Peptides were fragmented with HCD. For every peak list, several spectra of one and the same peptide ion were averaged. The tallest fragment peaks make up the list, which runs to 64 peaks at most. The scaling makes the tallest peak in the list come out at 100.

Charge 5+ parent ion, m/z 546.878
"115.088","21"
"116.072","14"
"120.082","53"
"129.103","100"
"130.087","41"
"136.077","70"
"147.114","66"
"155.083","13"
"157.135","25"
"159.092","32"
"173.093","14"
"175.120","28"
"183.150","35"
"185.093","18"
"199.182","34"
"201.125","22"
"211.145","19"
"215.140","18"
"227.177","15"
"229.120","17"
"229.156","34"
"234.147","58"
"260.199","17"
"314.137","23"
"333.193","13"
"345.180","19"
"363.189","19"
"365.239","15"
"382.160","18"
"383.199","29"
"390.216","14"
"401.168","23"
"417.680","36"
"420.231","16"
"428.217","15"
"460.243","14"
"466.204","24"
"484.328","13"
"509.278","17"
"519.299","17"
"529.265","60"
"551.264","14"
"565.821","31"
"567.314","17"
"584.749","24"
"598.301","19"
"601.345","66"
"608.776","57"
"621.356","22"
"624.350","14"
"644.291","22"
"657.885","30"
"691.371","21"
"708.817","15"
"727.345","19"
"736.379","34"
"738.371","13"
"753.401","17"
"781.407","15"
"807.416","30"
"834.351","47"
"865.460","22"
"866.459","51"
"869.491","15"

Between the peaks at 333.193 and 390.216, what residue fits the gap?
The separation is 57.023, consistent with glycine (G) at residue mass 57.021.

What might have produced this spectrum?
AGTHDSHGAPLGDAEIALTREQLGWK, probability 0.99

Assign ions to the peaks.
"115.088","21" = unassigned
"116.072","14" = unassigned
"120.082","53" = unassigned
"129.103","100" = y1-H2O
"130.087","41" = y1-NH3
"136.077","70" = unassigned
"147.114","66" = y1
"155.083","13" = unassigned
"157.135","25" = unassigned
"159.092","32" = immonium W
"173.093","14" = unassigned
"175.120","28" = unassigned
"183.150","35" = unassigned
"185.093","18" = unassigned
"199.182","34" = unassigned
"201.125","22" = unassigned
"211.145","19" = unassigned
"215.140","18" = unassigned
"227.177","15" = unassigned
"229.120","17" = unassigned
"229.156","34" = unassigned
"234.147","58" = unassigned
"260.199","17" = unassigned
"314.137","23" = unassigned
"333.193","13" = y2
"345.180","19" = unassigned
"363.189","19" = unassigned
"365.239","15" = unassigned
"382.160","18" = b8^2
"383.199","29" = internal PLGD
"390.216","14" = y3
"401.168","23" = unassigned
"417.680","36" = b9^2
"420.231","16" = unassigned
"428.217","15" = internal EQLG
"460.243","14" = unassigned
"466.204","24" = b10^2
"484.328","13" = unassigned
"509.278","17" = y8^2
"519.299","17" = unassigned
"529.265","60" = unassigned
"551.264","14" = b12^2
"565.821","31" = y9^2
"567.314","17" = unassigned
"584.749","24" = unassigned
"598.301","19" = unassigned
"601.345","66" = y10^2
"608.776","57" = b13^2
"621.356","22" = unassigned
"624.350","14" = unassigned
"644.291","22" = b14^2
"657.885","30" = y11^2
"691.371","21" = unassigned
"708.817","15" = b15^2
"727.345","19" = unassigned
"736.379","34" = unassigned
"738.371","13" = unassigned
"753.401","17" = unassigned
"781.407","15" = unassigned
"807.416","30" = unassigned
"834.351","47" = b9
"865.460","22" = unassigned
"866.459","51" = unassigned
"869.491","15" = unassigned